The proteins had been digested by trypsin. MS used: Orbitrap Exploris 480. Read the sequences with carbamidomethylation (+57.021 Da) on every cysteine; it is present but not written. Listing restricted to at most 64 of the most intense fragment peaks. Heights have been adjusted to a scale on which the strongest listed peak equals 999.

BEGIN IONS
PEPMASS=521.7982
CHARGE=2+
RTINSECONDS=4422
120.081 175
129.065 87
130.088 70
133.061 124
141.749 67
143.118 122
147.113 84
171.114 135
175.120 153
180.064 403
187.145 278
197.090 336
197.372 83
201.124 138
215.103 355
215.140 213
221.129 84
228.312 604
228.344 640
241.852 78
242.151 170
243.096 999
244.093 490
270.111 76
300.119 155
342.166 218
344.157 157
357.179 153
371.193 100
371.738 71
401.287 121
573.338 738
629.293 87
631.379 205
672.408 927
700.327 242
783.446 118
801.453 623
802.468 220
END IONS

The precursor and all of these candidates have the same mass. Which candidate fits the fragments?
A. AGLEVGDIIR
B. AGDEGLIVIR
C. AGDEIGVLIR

Candidate A. How many b and y ions does each candidate match? 8 for A, 3 for B and 4 for C.

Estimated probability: 0.99
Ions assigned:
ion	m/z
y6	672.408
y5	573.338
y7	801.453
b3	242.151
y1	175.120
y3	401.287
y7-H2O	783.446
b4	371.193
b2	129.065